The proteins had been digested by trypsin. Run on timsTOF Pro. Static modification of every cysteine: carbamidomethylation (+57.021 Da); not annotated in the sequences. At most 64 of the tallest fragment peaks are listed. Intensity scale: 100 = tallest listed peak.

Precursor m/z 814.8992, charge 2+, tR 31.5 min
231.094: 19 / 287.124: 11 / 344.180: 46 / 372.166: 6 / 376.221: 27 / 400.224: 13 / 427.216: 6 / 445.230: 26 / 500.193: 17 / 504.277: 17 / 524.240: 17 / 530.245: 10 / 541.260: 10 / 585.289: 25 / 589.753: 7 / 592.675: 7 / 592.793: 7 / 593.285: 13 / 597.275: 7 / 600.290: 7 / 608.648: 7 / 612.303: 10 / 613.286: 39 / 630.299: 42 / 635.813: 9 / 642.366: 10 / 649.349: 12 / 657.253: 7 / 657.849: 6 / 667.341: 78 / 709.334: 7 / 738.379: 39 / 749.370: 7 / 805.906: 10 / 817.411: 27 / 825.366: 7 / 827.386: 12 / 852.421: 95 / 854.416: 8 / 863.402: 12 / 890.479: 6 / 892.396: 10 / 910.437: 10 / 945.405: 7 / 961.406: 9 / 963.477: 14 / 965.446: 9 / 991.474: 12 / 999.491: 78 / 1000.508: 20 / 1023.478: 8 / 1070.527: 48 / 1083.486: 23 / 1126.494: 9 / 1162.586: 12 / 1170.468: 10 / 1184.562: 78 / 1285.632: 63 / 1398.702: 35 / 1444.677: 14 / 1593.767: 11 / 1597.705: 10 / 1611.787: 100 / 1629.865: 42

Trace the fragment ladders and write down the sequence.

From precursor m/z 814.8992 and charge 2+, the neutral mass comes to 1627.784 Da.

We read the y series from the C-terminus, starting from water plus a proton (19.018):
y 376.221: +357.203 = a stretch of undetermined residues
y 504.277: +128.056 = Q
y 667.341: +163.064 = Y
y 738.379: +71.038 = A
y 852.421: +114.042 = N
y 999.491: +147.070 = F
y 1070.527: +71.036 = A
y 1184.562: +114.035 = N
y 1398.702: +214.140 = a gap that may be L/I + T (this step gives no order)
MH+ exceeds the last y ion by 230.09, corresponding to a gap that may be E + T, or M + V (this step gives no order)

b series (read from the N-terminus; start 1.007, a proton):
b2 231.094: +230.087 = a gap that may be E + T (this step gives no order)
b3 344.180: +113.086 = L/I
b4 445.230: +101.050 = T

What the steps support is [230.087]LTNAFNAYQ[357.203]; they leave the rest open. Any L could be I.

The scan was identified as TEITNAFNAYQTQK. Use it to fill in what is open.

230.087: TE, 230.090 by calculation
357.203: TQK, 357.201 by calculation
Calculated mass 1627.784 Da; observed 1627.784 Da.

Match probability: 99%
Annotated peaks: [(231.094, "b2"), (344.180, "b3"), (376.221, "y3"), (427.216, "b4-H2O"), (445.230, "b4"), (504.277, "y4"), (541.260, "b5-H2O"), (592.793, "y10^2"), (612.303, "b6-H2O"), (613.286, "b6-NH3"), (667.341, "y5"), (738.379, "y6"), (852.421, "y7"), (999.491, "y8"), (1070.527, "y9"), (1184.562, "y10"), (1285.632, "y11"), (1398.702, "y12")]